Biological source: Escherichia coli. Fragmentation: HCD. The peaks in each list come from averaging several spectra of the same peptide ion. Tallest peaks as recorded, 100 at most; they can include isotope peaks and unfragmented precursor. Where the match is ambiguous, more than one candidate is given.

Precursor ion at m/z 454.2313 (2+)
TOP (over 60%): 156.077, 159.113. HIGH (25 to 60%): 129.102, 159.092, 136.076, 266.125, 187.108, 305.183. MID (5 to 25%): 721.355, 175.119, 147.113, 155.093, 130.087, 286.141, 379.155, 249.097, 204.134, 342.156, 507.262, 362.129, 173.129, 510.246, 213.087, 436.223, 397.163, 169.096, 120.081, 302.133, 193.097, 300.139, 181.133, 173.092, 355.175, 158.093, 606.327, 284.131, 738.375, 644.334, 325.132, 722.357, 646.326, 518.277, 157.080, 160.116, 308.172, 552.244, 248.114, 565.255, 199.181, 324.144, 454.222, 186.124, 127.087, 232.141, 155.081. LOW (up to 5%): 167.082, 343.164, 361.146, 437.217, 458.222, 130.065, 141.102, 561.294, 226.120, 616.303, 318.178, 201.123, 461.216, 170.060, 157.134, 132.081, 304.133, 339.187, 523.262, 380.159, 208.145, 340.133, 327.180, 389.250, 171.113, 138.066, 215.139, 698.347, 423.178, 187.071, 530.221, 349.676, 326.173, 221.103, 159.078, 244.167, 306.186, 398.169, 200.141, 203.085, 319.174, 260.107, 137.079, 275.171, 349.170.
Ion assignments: 147.113 -> y1 +K | 204.134 -> y2 +G | 305.183 -> y3 +T | 436.223 -> y4 +M | 507.262 -> y5 +A | 606.327 -> y6 +V | 721.355 -> y7 +D | 187.108 -> b2 +SV | 302.133 -> b3 +D | 129.102 -> y1-H2O | 130.087 -> y1-NH3 | 186.124 -> y2-H2O | 169.096 -> b2-H2O | 159.113 -> a2 | 286.141 -> internal DVA | 304.133 -> internal AMT | 160.116 -> a2 13C | 306.186 -> y3 13C | 722.357 -> y7 13C
Peptide matches:
  SVDVAMTGK	0.99
Modified residues: none; Chemical formula: C37H66N10O14S; Calculated mass: 906.4481 Da; From protein: Aerobic respiration control sensor protein ArcB (arcB, P0AEC3); Taxon: Escherichia coli; Order not fixed by the main ion series: S1-V2